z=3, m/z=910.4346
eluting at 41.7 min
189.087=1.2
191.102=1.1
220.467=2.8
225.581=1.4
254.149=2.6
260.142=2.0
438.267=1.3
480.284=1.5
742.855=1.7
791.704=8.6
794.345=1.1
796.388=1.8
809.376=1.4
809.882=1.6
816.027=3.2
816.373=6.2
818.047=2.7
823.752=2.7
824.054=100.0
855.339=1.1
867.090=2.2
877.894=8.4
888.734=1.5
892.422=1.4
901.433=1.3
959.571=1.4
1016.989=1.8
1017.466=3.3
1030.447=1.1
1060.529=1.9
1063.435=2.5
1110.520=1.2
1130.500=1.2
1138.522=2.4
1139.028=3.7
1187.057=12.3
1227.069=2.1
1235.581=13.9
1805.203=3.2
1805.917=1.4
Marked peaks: [(742.86, "y14(2+)"), (1016.99, "y19(2+)"), (1138.52, "y22(2+) +GGE"), (1187.06, "y23(2+) +P"), (791.70, "y23(3+)"), (1235.58, "y24(2+) +P"), (824.05, "y24(3+)"), (260.14, "b2 +MK"), (1227.07, "y24-17(2+)"), (1139.03, "y22(2+) isotope")]
Match: MKPPGGESSNLFGSPEEATPSSRPNR
Probability correct: 60%
Other possibilities: something else (40%)
Measured neutral mass: 2728.282 Da

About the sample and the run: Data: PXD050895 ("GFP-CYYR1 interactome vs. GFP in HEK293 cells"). Sample: Homo sapiens. Sample details: strain: HEK293; material: cell lysate; extract: GFP-Trap affinity pull-down. Enzymatic digestion was performed using trypsin. Spectra were acquired by HCD fragmentation; the instrument was Q Exactive HF-X.